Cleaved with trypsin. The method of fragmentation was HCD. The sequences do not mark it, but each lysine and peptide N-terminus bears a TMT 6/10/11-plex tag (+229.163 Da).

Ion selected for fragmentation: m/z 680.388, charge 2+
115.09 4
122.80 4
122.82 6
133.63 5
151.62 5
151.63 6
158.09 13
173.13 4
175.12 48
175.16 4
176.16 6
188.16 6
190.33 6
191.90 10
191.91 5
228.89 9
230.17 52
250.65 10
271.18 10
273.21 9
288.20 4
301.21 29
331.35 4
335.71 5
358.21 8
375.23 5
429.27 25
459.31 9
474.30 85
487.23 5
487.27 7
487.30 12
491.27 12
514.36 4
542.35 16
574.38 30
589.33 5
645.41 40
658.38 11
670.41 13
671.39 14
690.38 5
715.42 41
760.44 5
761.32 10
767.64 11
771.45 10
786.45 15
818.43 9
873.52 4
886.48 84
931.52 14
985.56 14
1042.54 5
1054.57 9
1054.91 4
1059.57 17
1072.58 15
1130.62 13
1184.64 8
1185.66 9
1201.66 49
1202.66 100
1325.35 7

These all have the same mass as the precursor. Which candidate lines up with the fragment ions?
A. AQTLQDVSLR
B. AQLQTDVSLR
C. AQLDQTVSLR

B, which is AQLQTDVSLR.

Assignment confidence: 90%
Peak annotations:
mz,ion
158.09,y1-NH3
175.12,y1
230.17,whole tag
271.18,y2-NH3
273.21,a1
288.20,y2
301.21,b1
358.21,y3-NH3
375.23,y3
429.27,b2
474.30,y4
514.36,a3
542.35,b3
589.33,y5
670.41,b4
671.39,precursor-H2O^2+
690.38,y6
771.45,b5
818.43,y7
886.48,b6
931.52,y8
985.56,b7
1042.54,y9-NH3
1054.57,b8-H2O
1059.57,y9
1072.58,b8
1185.66,b9